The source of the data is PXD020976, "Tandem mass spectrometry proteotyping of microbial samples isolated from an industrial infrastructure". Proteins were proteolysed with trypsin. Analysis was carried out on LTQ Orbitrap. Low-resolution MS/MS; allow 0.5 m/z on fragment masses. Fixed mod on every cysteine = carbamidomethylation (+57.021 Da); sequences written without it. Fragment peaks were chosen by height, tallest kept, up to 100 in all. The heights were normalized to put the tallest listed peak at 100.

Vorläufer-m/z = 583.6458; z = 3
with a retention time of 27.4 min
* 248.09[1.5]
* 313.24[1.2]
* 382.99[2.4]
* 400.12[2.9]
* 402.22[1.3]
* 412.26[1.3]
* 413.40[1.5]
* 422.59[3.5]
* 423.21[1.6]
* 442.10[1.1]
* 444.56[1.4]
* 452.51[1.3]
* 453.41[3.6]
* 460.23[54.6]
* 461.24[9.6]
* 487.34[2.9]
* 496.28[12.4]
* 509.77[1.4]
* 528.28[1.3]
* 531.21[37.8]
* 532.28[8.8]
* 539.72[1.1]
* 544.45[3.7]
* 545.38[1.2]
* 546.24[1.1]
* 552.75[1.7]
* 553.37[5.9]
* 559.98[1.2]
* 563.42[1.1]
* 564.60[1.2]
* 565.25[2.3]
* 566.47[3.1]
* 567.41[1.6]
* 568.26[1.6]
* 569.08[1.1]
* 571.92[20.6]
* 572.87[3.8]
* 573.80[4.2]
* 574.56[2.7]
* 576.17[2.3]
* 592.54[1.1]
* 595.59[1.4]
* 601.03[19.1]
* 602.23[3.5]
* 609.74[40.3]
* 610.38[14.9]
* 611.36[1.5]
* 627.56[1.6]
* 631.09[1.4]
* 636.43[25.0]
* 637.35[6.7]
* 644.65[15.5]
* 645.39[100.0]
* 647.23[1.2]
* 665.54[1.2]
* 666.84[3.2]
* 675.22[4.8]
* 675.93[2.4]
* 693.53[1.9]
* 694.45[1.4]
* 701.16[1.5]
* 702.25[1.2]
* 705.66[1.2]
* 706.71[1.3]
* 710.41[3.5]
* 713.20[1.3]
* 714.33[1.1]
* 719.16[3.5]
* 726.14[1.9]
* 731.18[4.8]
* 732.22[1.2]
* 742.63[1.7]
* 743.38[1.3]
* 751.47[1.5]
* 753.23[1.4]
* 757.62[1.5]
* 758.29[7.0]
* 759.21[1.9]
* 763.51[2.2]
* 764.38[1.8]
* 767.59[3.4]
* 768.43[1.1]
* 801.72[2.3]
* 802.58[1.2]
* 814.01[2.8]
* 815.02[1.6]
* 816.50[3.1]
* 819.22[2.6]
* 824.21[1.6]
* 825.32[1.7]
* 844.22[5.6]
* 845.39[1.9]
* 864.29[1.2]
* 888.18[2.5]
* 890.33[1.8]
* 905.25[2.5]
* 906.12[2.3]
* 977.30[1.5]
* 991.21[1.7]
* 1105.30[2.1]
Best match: QAISPSFLFNLAPDTK - 99%
Molecular formula: C81H125N19O24 | Monoisotopic mass: 1747.9145 Da | Error: +0.6 ppm | Explained intensity: 62% | Backbone bonds with an ion: 7 of 15 | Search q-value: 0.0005 | Measured neutral mass: 1747.916 Da | Order not fixed by the main ion series: Q1-S4, P5-F7, P13-K16
Peak annotations:
- 645.39: b12^2
- 460.23: y4
- 609.74: b11^2
- 531.21: y5
- 636.43: b12-H2O^2
- 601.03: b11-H2O^2
- 496.28: b9^2
- 461.24: y4 iso1
- 532.28: y5 iso1
- 758.29: y7
- 553.37: b10^2
- 675.22: y12^2
- 731.18: b7
- 453.41: y8^2
- 400.12: b4
- 905.25: y8
- 759.21: y7 iso1
- 732.22: b7 iso1